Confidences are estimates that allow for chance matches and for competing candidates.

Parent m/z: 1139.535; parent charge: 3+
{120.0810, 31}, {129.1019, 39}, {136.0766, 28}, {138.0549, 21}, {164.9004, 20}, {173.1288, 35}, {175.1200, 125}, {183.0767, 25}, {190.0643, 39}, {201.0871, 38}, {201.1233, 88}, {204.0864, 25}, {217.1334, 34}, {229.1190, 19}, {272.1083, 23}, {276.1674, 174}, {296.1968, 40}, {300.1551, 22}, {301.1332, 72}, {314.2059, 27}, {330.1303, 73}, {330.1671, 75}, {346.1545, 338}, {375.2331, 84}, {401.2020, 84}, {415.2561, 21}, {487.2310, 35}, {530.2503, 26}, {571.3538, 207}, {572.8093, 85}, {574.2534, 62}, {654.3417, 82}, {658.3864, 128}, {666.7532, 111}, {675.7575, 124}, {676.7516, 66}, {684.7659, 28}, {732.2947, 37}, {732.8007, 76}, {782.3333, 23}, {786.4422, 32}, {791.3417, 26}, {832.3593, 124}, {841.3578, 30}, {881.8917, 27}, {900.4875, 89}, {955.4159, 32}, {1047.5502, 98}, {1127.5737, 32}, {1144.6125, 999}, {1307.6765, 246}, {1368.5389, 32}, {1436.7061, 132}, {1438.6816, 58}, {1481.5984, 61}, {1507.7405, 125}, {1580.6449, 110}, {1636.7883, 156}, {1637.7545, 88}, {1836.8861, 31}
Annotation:
175.1200: y1
276.1674: y2
375.2331: y3
571.3538: y5
658.3864: y6
786.4422: y7
900.4875: y8
1047.5502: y9
1144.6125: y10
572.8093: y10²⁺
1307.6765: y11
654.3417: y11²⁺
1436.7061: y12
1507.7405: y13
1636.7883: y14
1836.8861: y16
346.1545: b2
1368.5389: b11
684.7659: b11²⁺
1481.5984: b12
1580.6449: b13
841.3578: b14²⁺
955.4159: b16²⁺
1127.5737: y10-NH3
675.7575: b11-H2O²⁺
732.2947: b12-H2O²⁺
732.8007: b12-NH3²⁺
782.3333: b13-NH3²⁺
832.3593: b14-H2O²⁺
881.8917: b15-H2O²⁺
190.0643: a1
173.1288: VT-CO internal
183.0767: EA-H2O internal
201.0871: EA internal
201.1233: VT internal
229.1190: VE internal
296.1968: PVV internal
300.1551: VEA internal
314.2059: TLV internal
330.1303: EAE internal
330.1671: TVE internal
401.2020: TVEA internal
415.2561: TTLV internal
487.2310: PFNQ internal
120.0810: immonium F
136.0766: immonium Y
Possible peptides:
* (cam)-C(cam)KPEDTAC(cam)M(ox)TTLVTVEAEYPFNQSPVVTR | tentative
Neutral mass: 3415.583 Da

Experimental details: In terms of species, the sample is from Homo sapiens. The sample: material: skin stratum corneum (tape strip); clinical group: normal skin. Peptides were generated by digestion with trypsin. The fragmentation method was HCD, and the measurements were made on Q Exactive.